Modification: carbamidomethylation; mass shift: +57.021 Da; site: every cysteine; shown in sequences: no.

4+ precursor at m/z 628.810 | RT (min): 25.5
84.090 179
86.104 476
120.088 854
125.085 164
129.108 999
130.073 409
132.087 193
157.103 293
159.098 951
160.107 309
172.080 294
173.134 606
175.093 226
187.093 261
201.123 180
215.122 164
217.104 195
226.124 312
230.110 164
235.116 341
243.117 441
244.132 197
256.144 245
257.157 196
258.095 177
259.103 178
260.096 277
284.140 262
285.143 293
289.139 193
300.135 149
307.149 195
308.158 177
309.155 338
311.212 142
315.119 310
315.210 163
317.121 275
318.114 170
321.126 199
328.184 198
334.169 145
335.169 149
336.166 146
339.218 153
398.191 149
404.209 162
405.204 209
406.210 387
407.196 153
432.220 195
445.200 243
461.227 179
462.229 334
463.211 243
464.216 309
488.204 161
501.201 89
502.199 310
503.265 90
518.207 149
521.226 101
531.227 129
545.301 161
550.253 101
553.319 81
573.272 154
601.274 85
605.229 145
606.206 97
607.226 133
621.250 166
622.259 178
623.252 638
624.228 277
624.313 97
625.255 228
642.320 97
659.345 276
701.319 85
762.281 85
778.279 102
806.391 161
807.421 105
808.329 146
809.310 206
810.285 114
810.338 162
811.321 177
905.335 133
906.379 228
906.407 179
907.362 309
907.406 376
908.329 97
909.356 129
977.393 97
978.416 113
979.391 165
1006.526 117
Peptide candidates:
1. NGALISMENGEATAFSLFNIQER, probability 0.90
Chemical formula: C108H170N30O37S; Monoisotopic mass: 2511.2064 Da; Matched intensity: 4%; Bonds covered: 4 of 22; Source protein: Large ribosomal subunit assembly factor BipA (bipA, O25225); Protein's organism: Helicobacter pylori; Residues the ladder does not order: N1-F15, S16-F18, Q21-R23
Peak assignments: {"y3": 432.22, "y4": 545.30, "p-18^4+": 624.31, "y5-17": 642.32, "y5": 659.35, "y8": 1006.53}

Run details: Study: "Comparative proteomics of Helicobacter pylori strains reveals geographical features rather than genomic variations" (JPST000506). Sample details: organism: Helicobacter pylori. Proteins were digested with trypsin.